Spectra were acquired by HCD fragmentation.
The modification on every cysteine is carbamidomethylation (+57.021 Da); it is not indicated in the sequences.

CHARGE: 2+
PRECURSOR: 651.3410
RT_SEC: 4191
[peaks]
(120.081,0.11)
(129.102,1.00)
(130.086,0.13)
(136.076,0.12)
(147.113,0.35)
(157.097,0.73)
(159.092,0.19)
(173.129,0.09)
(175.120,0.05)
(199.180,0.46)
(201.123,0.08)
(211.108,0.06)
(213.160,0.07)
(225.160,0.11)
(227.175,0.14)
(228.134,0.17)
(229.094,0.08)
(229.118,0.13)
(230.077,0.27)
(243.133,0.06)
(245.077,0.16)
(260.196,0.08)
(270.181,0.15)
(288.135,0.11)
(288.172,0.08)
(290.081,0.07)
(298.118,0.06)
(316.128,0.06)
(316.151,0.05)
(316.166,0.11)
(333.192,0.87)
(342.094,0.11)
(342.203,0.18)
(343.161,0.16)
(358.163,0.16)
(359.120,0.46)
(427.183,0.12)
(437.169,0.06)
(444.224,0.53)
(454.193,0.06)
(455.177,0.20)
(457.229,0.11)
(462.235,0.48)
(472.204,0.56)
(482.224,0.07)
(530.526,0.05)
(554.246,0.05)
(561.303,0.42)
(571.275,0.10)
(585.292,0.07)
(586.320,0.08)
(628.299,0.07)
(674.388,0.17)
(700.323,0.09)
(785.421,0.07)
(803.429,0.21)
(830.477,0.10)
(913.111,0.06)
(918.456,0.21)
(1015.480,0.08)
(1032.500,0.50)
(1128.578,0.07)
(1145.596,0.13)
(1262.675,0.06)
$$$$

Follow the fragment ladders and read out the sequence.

The precursor m/z of 651.3410 at charge 2+ translates to a neutral mass of 1300.667 Da.

y series, C-terminal end first, starting from the mass of water plus a proton (19.018):
y1 147.113: +128.095 = K
y2 333.192: +186.079 = W
y3 462.235: +129.043 = E
y4 561.303: +99.068 = V
y5 674.388: +113.085 = L/I
y6 803.429: +129.041 = E
y7 918.456: +115.027 = D
y8 1032.500: +114.044 = N
Last y ion to whole peptide (MH+): 269.17 = a gap that fits L/I + R (order open)

b series, reading in from the N-terminus, initial value a proton (1.007):
b 157.097: +156.090 = a gap that fits R, or G + V (order open)
b 270.181: +113.084 = L/I
b 628.299: +358.118 = a gap of unknown composition

The steps fix [156.090]LNDELVEWK, where a mass stands for residues that they leave open. Leu and Ile weigh the same, so both are written L.

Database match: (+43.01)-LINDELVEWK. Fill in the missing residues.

(+43.01)-L accounts for the 156.090 gap (calc. 156.090).
Calculated mass 1300.666 Da; observed 1300.667 Da.

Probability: 0.99
What each peak is:
129.102 → a1
130.086 → y1-NH3
147.113 → y1
157.097 → b1
159.092 → immonium W
201.123 → internal-VE-CO
211.108 → internal-VE-H2O
213.160 → internal-LV
228.134 → internal-IN
229.118 → internal-VE
230.077 → internal-ND
243.133 → internal-EL
245.077 → internal-DE
270.181 → b2
288.135 → internal-EW-CO
298.118 → internal-EW-H2O
316.128 → internal-EW
316.166 → y2-NH3
333.192 → y2
342.203 → internal-ELV
343.161 → internal-IND
358.163 → internal-DEL
359.120 → internal-NDE
444.224 → y3-H2O
457.229 → internal-DELV
462.235 → y3
472.204 → internal-INDE
482.224 → b4-NH3
561.303 → y4
628.299 → b5
674.388 → y5
785.421 → y6-H2O
803.429 → y6
918.456 → y7
1015.480 → y8-NH3
1032.500 → y8